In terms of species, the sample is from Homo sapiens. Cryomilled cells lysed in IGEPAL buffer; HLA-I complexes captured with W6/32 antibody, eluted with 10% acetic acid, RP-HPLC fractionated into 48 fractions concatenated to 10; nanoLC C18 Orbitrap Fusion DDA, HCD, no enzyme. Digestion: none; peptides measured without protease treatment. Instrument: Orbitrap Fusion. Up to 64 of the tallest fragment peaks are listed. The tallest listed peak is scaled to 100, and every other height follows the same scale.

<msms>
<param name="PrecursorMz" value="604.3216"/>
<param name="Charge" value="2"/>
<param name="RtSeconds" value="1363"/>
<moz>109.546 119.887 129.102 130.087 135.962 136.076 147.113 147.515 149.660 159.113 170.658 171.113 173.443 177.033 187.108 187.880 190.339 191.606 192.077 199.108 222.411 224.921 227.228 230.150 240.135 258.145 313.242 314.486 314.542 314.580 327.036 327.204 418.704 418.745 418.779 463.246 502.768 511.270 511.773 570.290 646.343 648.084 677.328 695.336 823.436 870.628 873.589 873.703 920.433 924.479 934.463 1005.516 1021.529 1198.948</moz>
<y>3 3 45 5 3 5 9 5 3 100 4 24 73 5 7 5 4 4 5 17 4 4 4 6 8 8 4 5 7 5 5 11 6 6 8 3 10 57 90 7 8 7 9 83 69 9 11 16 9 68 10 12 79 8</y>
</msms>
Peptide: SVPTKGFNTEK
Est. probability: 99%
Molecular formula: C53H86N14O18
Intensity explained: 61%
Cleavages seen: 5 of 10
From protein: ADP-ribosylation factor-like protein 4D (ARL4D, P49703)
Position in protein: 49-59
Taxon: Homo sapiens
Measured neutral mass: 1206.629 Da
Residues whose order the peaks leave open: S1-V2, G6-E10
Fragment assignments:
| m/z | ion |
|---|---|
| 129.102 | y1-H2O |
| 130.087 | y1-NH3 |
| 147.113 | y1 |
| 159.113 | a2 |
| 171.113 | int PT-CO |
| 187.108 | b2 |
| 199.108 | int PT |
| 230.150 | int TK |
| 258.145 | y2-H2O |
| 327.204 | int PTK |
| 511.270 | y9^2 |
| 677.328 | y6-H2O |
| 695.336 | y6 |
| 823.436 | y7 |
| 924.479 | y8 |
| 1021.529 | y9 |